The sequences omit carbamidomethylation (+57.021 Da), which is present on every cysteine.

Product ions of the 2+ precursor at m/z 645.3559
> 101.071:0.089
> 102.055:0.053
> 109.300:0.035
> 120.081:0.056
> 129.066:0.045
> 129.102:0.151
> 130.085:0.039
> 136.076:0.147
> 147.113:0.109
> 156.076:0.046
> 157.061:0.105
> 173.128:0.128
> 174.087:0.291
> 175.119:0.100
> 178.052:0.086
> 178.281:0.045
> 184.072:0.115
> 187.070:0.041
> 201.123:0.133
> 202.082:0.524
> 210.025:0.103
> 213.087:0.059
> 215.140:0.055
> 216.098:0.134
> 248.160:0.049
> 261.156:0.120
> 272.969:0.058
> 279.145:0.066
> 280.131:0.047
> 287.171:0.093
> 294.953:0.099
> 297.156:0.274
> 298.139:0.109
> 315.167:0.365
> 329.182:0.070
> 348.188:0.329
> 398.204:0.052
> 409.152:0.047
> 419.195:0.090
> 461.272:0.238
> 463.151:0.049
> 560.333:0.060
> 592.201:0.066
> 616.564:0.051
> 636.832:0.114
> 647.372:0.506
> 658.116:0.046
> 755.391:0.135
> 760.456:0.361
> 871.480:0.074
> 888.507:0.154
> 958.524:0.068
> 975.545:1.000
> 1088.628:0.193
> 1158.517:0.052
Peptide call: NSISQLSVLSGGK (tentative) / NSISQISVLSGGK (tentative)
Annotated peaks (first sequence): 147.113 (y1) | 261.156 (y3) | 348.188 (y4) | 461.272 (y5) | 647.372 (y7) | 760.456 (y8) | 888.507 (y9) | 975.545 (y10) | 1088.628 (y11) | 202.082 (b2) | 315.167 (b3) | 129.102 (y1-H2O) | 130.085 (y1-NH3) | 871.480 (y9-NH3) | 958.524 (y10-NH3) | 184.072 (b2-H2O) | 297.156 (b3-H2O) | 298.139 (b3-NH3) | 174.087 (a2) | 287.171 (a3) | 173.128 (SI-CO internal) | 201.123 (SI internal) | 216.098 (SQ internal) | 329.182 (ISQ internal) | 101.071 (imm. Q)

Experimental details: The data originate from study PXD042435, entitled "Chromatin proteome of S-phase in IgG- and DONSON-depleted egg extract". The sample derives from Xenopus laevis. The sample: material: egg extract replicating chromatin; fraction: band 10. The protease used was trypsin. Acquisition instrument: Orbitrap Fusion Lumos.